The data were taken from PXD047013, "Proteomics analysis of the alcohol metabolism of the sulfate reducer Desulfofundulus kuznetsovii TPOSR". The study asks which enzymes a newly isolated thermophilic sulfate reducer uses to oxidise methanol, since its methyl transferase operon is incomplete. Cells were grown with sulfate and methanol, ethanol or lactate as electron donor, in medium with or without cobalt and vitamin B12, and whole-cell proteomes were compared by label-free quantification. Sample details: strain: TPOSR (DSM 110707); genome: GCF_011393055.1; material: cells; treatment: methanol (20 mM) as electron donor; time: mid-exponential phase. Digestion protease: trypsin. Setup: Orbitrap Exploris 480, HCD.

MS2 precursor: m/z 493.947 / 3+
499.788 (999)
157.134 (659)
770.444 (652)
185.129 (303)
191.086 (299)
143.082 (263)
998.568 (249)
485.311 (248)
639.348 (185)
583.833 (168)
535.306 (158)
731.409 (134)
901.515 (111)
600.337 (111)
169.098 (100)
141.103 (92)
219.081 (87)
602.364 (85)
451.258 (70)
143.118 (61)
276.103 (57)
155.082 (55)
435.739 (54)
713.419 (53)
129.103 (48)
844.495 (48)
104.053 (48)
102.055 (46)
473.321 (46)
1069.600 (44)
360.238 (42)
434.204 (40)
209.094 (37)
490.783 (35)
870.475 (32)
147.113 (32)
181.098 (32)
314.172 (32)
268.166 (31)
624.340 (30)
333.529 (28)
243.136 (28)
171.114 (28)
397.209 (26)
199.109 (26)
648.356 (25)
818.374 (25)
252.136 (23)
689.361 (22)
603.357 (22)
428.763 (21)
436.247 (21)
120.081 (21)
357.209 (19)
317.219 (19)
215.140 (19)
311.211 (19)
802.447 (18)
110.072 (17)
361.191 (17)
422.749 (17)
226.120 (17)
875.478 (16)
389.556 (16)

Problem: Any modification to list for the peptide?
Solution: No modifications to list.

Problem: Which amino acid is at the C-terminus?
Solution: K, lysine.

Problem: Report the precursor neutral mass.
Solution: Multiplying (m/z − 1.00728) by 3 gives a neutral mass of 1478.819 Da.

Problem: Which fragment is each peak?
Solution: 147.113 is y1 +K, 360.238 is y3 +GR, 473.321 is y4 +L, 602.364 is y5 +E, 731.409 is y6 +E, 844.495 is y7 +L, 422.749 is y7(2+), 901.515 is y8 +G, 451.258 is y8(2+), 998.568 is y9 +P, 499.788 is y9(2+), 1069.600 is y10 +A, 535.306 is y10(2+), 583.833 is y11(2+) +P, 389.556 is y11(3+), 648.356 is y12(2+) +E, 185.129 is b2 +AI, 314.172 is b3 +E, 129.103 is y1-H2O, 490.783 is y9-H2O(2+), 639.348 is y12-H2O(2+), 157.134 is a2, 141.103 is int. PA-CO, 143.118 is int. GL-CO, 155.082 is int. PG, 169.098 is int. PA, 171.114 is int. GL, 215.140 is int. IE-CO, 226.120 is int. APG, 243.136 is int. IE, 268.166 is int. PGL, 397.209 is int. PGLE, 102.055 is imm. E

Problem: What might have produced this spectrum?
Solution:
#1 AIEPAPGLEELGRK (very high)